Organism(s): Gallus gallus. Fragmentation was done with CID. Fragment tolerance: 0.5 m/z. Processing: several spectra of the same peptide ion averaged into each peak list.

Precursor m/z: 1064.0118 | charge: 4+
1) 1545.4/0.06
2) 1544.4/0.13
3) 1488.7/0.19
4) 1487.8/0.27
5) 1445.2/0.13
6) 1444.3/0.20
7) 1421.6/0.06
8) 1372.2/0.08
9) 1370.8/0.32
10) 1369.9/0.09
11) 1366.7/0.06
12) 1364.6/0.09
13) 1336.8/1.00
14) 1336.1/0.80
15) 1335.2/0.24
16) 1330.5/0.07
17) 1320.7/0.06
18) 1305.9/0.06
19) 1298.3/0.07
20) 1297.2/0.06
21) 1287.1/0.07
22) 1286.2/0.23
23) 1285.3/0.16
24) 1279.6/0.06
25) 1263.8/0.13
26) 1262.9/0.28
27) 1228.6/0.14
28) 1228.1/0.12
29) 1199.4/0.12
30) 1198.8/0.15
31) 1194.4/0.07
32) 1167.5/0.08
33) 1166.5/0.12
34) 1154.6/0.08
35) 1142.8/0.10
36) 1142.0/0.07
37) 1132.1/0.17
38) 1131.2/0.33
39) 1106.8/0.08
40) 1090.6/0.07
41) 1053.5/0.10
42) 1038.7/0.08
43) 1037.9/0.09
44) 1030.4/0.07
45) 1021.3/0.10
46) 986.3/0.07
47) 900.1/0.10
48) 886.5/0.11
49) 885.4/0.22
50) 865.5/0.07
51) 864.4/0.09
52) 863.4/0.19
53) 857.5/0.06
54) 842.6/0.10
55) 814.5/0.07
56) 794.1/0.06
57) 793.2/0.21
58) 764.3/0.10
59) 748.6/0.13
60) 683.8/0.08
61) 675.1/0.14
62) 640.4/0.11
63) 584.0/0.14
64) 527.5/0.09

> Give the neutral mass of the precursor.
Multiplying (m/z − 1.00728) by 4 gives a neutral mass of 4252.018 Da.

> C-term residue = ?
Lysine, K.

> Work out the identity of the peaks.
527.5 [b(9)^2], 584.0 [b(10)^2], 640.4 [b(11)^2], 683.8 [b(12)^2], 764.3 [y(7)], 793.2 [b(14)^2], 814.5 [b(6)], 842.6 [b(15)^2], 863.4 [y(8)], 864.4 [y(8) iso1], 885.4 [b(7)], 886.5 [b(7) iso1], 900.1 [b(16)^2], 1021.3 [y(18)^2], 1037.9 [b(18)^2], 1053.5 [b(9)], 1106.8 [b(19)^2], 1131.2 [b(29)^3], 1142.0 [b(20)^2], 1154.6 [y(20)^2], 1166.5 [b(10)], 1167.5 [b(10) iso1], 1194.4 [y(11)], 1198.8 [b(21)^2], 1228.1 [y(21)^2], 1262.9 [b(22)^2], 1279.6 [b(11)], 1285.3 [y(22)^2], 1297.2 [b(23)-H2O^2], 1320.7 [y(35)^3], 1335.2 [y(23)^2], 1336.1 [b(35)^3], 1366.7 [b(12)], 1370.8 [y(24)^2], 1444.3 [y(25)^2], 1487.8 [y(26)^2], 1544.4 [y(27)^2]

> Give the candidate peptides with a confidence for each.
#1 RHPFLYAPAILSFAVDFEHALQSC(+57.02)C(+57.02)KESDVGAC(+57.02)LDTK - 99%